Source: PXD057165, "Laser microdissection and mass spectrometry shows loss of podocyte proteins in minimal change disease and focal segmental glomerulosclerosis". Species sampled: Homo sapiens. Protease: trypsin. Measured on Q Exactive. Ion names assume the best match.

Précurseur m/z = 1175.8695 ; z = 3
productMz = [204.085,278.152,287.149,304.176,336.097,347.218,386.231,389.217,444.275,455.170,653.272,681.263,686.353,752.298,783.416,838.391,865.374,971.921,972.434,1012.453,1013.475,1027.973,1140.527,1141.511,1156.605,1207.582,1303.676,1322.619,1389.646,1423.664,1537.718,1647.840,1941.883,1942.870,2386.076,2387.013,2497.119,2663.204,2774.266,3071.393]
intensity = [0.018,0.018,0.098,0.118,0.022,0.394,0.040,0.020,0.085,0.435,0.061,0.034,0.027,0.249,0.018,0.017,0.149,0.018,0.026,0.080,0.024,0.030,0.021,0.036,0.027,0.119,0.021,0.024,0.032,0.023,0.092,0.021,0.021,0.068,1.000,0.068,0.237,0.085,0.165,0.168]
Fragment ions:
m/z 278.152: y2
m/z 287.149: b2-17
m/z 304.176: b2
m/z 389.217: int LFQ
m/z 455.170: b3
m/z 653.272: a5
m/z 681.263: b5
m/z 686.353: int PEALFQ
m/z 752.298: b6
m/z 865.374: b7
m/z 1012.453: b8
m/z 1027.973: y18^2+
m/z 1140.527: b9
m/z 1207.582: y10
m/z 1322.619: y23-17^2+
m/z 1537.718: y13
m/z 1941.883: y17
m/z 2386.076: y21
m/z 2497.119: y22-17
m/z 2774.266: y24
m/z 3071.393: y27
Possible sequences:
#1 FRC[Trioxidation]PEALFQPSFLGMESC[Carbamidomethyl]GIHETTFNSIMK [40%]
Observed mass: 3524.587 Da